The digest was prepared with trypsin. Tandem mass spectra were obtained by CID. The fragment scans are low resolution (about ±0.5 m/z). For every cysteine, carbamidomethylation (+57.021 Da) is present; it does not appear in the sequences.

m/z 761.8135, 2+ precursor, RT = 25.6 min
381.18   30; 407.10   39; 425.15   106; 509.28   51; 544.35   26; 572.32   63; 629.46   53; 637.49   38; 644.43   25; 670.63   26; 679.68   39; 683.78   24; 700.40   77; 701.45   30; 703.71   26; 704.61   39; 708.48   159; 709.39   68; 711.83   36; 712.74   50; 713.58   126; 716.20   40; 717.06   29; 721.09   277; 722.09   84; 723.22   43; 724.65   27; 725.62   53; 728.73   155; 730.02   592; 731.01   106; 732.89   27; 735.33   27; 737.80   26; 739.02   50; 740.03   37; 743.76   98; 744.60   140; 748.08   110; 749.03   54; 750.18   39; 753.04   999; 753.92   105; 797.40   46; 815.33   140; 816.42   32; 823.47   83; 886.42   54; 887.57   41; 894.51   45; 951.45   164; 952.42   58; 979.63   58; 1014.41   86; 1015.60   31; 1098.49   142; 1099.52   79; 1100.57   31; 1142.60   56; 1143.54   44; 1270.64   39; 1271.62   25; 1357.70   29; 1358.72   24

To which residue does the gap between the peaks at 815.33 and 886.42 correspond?
It works out to 71.09, which fits alanine (A) (residue mass 71.04).

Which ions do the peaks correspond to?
{"381.18": "y3", "509.28": "y5", "637.49": "y6", "708.48": "y7", "823.47": "y8", "894.51": "y9", "951.45": "y10", "1098.49": "y11", "1270.64": "y13", "1357.70": "y14", "425.15": "b4", "572.32": "b5", "700.40": "b7", "815.33": "b8", "886.42": "b9", "1014.41": "b10", "1142.60": "b12", "407.10": "b4-H2O", "797.40": "b8-H2O", "544.35": "a5", "753.04": "precursor-H2O++", "701.45": "b7 isotope", "709.39": "y7 isotope", "816.42": "b8 isotope", "952.42": "y10 isotope", "1015.60": "b10 isotope", "1099.52": "y11 isotope", "1143.54": "b12 isotope", "1358.72": "y14 isotope"}

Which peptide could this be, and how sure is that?
[Formyl]-HSGDFGADAQGAM[Oxidation]SK
Estimated confidence: highly likely

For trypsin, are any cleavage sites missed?
Missed cleavages: none.

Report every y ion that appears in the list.
y3, y5, y6, y7, y8, y9, y10, y11, y13 and y14.

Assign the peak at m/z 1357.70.
The signal at m/z 1357.70 corresponds to y14, namely the last 14 residues (SGDFGADAQGAMSK), charge 1+.